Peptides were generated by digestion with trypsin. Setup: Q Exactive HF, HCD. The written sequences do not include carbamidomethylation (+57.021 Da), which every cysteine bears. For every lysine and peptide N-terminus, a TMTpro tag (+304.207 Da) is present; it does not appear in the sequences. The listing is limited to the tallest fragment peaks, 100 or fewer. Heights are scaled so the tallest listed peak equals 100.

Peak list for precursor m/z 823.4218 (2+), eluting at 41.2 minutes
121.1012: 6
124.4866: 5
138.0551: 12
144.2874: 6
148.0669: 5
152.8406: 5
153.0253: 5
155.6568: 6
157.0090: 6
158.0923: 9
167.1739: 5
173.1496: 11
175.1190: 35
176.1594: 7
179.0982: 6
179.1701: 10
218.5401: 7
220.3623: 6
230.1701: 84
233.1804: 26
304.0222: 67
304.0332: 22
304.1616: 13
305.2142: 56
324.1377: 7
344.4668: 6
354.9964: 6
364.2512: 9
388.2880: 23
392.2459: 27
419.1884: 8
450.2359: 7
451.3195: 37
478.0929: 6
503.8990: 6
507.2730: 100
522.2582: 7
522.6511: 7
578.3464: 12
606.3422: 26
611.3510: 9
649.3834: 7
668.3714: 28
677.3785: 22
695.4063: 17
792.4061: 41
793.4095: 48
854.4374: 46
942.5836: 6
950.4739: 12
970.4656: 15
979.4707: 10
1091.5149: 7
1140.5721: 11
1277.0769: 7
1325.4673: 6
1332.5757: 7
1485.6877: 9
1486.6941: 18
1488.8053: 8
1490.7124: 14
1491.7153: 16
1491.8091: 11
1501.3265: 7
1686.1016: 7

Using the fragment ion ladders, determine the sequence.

The 2+ precursor at m/z 823.4218 corresponds to a neutral mass of 1644.829 Da.

y-ion ladder, read starting at the C-terminus, from H2O plus a proton (19.018):
y1 451.3195: +432.3017 = K(+304.21)
y2 611.3510: +160.0315 = C(+57.02)
y3 668.3714: +57.0204 = G
y(n) 854.4374: +186.0660 = a gap consistent with W, or A + D, or E + G
What is left from the last y ion to MH+: 791.40 = residues not identified by this step

The b ions, taken from the N-terminus, build up from a proton (1.007):
b1 392.2459: +391.2386 = S with the terminal +304.21
b2 507.2730: +115.0271 = D
b3 606.3422: +99.0692 = V
b4 677.3785: +71.0363 = A
b5 792.4061: +115.0276 = D

Result: SDVAD<186.0660>GCK, incomplete where a mass is shown.

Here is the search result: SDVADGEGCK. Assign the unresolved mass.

GE weighs 186.064, for the gap of 186.0660.
Its calculated mass is 1644.827 Da, and the precursor gives 1644.829.

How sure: 0.99
Ion assignments: 305.2142: tag ion; 364.2512: a1; 392.2459: b1; 451.3195: y1; 507.2730: b2; 578.3464: a3; 606.3422: b3; 611.3510: y2; 649.3834: a4; 668.3714: y3; 677.3785: b4; 792.4061: b5; 854.4374: y5